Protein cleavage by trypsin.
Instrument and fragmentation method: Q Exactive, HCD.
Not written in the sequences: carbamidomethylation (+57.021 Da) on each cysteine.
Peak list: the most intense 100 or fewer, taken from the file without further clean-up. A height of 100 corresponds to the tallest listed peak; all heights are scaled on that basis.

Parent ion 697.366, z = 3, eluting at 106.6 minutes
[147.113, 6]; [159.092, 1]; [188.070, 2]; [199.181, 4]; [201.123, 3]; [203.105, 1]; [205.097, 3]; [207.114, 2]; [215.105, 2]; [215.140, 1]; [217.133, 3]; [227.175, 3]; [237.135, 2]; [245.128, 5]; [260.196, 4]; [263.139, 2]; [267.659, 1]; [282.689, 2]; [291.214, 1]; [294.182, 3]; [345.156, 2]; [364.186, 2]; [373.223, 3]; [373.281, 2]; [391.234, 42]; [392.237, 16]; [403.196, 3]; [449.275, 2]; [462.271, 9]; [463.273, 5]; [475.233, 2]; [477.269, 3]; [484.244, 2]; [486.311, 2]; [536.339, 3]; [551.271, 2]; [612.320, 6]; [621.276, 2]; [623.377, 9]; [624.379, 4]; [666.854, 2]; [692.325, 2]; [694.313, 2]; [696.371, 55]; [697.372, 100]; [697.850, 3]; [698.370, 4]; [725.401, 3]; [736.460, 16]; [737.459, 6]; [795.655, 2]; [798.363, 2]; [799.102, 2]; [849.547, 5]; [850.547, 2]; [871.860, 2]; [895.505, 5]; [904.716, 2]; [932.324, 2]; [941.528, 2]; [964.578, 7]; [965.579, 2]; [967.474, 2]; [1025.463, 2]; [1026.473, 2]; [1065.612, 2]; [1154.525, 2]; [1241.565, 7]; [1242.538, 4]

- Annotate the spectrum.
  m/z 147.113: y1
m/z 260.196: y2
m/z 373.281: y3
m/z 536.339: y4
m/z 623.377: y5
m/z 736.460: y6
m/z 849.547: y7
m/z 964.578: y8
m/z 1065.612: y9
m/z 245.128: b2
m/z 1025.463: b9
m/z 621.276: b11++
m/z 403.196: b7-H2O++
m/z 217.133: a2
m/z 364.186: int ISY
m/z 477.269: int IISY
m/z 624.379: y5 isotope
m/z 737.459: y6 isotope
m/z 850.547: y7 isotope
m/z 965.579: y8 isotope
m/z 1026.473: b9 isotope

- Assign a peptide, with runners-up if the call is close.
  FPHVLNDDSTDIISYLIK
Match confidence: almost certain, 99%

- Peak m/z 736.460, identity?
  At m/z 736.460: y6, corresponding to the last 6 residues (ISYLIK), charge 1+.

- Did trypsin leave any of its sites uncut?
  None.

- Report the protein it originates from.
  Sister chromatid cohesion protein PDS5 (PDS5, Q04264), residues 800 to 817.